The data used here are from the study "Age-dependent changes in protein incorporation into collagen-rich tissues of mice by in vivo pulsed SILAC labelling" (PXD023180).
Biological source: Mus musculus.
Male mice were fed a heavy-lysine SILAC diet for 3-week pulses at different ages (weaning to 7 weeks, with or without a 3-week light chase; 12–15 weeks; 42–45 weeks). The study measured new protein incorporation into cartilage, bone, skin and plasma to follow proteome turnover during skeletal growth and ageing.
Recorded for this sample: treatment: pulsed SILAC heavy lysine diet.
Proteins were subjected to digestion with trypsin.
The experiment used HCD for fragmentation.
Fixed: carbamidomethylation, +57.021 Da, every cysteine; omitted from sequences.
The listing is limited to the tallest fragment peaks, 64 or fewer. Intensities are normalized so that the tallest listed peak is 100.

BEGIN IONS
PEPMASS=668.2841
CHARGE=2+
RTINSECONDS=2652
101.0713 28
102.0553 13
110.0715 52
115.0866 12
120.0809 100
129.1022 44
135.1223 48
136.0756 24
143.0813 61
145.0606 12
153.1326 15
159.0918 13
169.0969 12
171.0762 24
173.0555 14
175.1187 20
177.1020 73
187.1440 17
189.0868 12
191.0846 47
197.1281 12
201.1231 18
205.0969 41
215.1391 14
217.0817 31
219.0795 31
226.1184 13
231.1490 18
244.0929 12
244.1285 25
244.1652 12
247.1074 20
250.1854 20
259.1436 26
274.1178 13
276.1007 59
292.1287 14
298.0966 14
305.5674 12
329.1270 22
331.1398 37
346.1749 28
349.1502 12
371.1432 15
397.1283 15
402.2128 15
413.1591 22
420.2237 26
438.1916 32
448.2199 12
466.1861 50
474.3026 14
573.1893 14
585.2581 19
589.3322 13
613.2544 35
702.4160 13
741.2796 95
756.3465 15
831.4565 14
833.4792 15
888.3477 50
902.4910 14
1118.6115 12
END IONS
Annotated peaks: 110.0715 immonium H; 120.0809 immonium F; 177.1020 a(2); 205.0969 b(2); 226.1184 internal-SGV-H2O; 244.1285 internal-SGV; 274.1178 b(3)-H2O; 276.1007 y(2); 292.1287 b(3); 329.1270 internal-PAC; 331.1398 b(4)-H2O; 349.1502 b(4); 371.1432 y(6) 2+; 413.1591 y(3); 420.2237 a(5); 448.2199 b(5); 466.1861 internal-PACH; 573.1893 y(4); 741.2796 y(6); 888.3477 y(7)
Best match: GFSGVFPACHPC (99%)
Mods: only the fixed ones | Elemental formula: C59H82N16O16S2 | Calculated mass: 1334.5536 Da | Matched intensity: 45% | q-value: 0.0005 | Protein: Laminin subunit beta-2 (Lamb2, Q61292) | Residues: 1180-1191 | Species: Mus musculus